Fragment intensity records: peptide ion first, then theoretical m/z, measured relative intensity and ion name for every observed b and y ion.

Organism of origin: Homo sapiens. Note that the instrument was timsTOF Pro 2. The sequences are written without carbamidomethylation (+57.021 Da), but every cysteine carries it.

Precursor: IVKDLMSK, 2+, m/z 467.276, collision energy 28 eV
234.1448	33	y_2
365.1853	55	y_3
456.2816	11	b_4
478.2694	61	y_4
569.3657	62	b_5
593.2963	28	y_5
721.3913	100	y_6
820.4597	38	y_7

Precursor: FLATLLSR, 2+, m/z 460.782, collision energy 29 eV
261.1598	16	b_2
375.2350	15	y_3
488.3191	21	y_4
589.3668	52	y_5
660.4039	100	y_6
773.4880	24	y_7

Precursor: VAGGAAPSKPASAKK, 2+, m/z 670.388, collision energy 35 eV
275.2078	73	y_2
427.2299	98	b_6
601.3668	47	y_6
729.4617	24	y_7
739.4097	20	b_9
913.5466	100	y_9
1112.6422	20	y_12
1169.6637	22	y_13

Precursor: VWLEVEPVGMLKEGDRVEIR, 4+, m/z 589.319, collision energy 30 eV
286.1550	65	b_2
288.2030	53	y_2
336.7112	11	y_5(2+)
399.2391	60	b_3
422.7354	59	y_7(2+)
516.3140	31	y_4
528.2817	8	b_4
551.3042	20	y_9(2+)
607.8462	43	y_10(2+)
672.4152	50	y_5
701.8772	100	y_12(2+)
751.4114	44	y_13(2+)
799.9378	35	y_14(2+)
841.9266	38	b_15(2+)
864.4591	69	y_15(2+)
913.9933	9	y_16(2+)
969.5113	20	b_17(2+)
973.5062	43	y_8